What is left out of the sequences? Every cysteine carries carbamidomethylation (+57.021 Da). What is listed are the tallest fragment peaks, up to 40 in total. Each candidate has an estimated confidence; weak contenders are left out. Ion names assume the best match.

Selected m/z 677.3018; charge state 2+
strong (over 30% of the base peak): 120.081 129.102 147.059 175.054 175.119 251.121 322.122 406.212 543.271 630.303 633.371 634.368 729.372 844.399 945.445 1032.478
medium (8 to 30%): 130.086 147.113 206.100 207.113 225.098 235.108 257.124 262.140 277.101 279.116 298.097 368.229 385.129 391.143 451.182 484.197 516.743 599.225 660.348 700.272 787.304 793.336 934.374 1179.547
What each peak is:
  147.113 y1
  406.212 y3
  543.271 y4
  630.303 y5
  729.372 y6
  844.399 y7
  945.445 y8
  1032.478 y9
  516.743 y9²⁺
  1179.547 y10
  175.054 b1
  322.122 b2
  129.102 y1-H2O
  130.086 y1-NH3
  391.143 b3-H2O
  147.059 a1
  207.113 internal FS-CO
  225.098 internal SH
  235.108 internal FS
  298.097 internal HC
  385.129 internal SHC
  451.182 internal FSTD
  484.197 internal VSHC
  120.081 Imm-F
Peptide: (+43.01)-MFSTDVSHCVK
ID confidence: 99%
Modified residues: carbamylation on the N-terminus; Share of listed intensity explained: 72%; From protein: Schlafen family member 5 (SLFN5, Q08AF3); Species: Homo sapiens

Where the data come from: Material from Homo sapiens was analysed. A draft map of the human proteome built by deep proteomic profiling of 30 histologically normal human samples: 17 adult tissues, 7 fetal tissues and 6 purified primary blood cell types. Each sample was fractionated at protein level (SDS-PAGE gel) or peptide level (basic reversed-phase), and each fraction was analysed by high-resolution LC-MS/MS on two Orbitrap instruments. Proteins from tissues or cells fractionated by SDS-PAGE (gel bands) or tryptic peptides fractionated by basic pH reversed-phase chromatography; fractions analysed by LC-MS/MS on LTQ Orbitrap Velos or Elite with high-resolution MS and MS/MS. Fragmented by HCD.